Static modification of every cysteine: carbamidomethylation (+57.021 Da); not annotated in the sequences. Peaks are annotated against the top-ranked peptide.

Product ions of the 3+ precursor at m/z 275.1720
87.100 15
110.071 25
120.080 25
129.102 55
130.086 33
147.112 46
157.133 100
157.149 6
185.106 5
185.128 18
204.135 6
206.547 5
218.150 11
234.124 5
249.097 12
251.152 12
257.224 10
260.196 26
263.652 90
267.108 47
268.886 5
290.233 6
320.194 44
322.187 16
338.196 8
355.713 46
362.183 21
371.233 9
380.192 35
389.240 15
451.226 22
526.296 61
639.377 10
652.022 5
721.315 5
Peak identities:
m/z 147.112: y1 +K
m/z 260.196: y2 +L
m/z 389.240: y3 +E
m/z 526.296: y4 +H
m/z 263.652: y4 2+
m/z 639.377: y5 +L
m/z 320.194: y5 2+
m/z 355.713: y6 2+ +A
m/z 185.128: b2 +LA
m/z 129.102: y1-H2O
m/z 130.086: y1-NH3
m/z 371.233: y3-H2O
m/z 157.133: a2
m/z 249.097: int HE-H2O
m/z 251.152: int LH
m/z 267.108: int HE
m/z 322.187: int ALH
m/z 362.183: int LHE-H2O
m/z 380.192: int LHE
m/z 451.226: int ALHE
m/z 110.071: H immonium
Proposed sequence: LALHELK (very strong)
PTMs: none; Formula: C38H66N10O10; Precursor error: -2.6 ppm; Explained intensity: 86%; Cleavages seen: 6 of 6; Species: Cricetulus griseus; Measured neutral mass: 822.494 Da; Order not shown by the fragments: none

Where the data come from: Source species: Cricetulus griseus. Conditions of this sample: strain: CHO-K1 (monoclonal antibody producing); material: cells; medium: SFM-II; treatment: temperature shift to 31 °C. Proteolysis was carried out with trypsin. Spectra were acquired by HCD fragmentation; the instrument was Orbitrap Eclipse.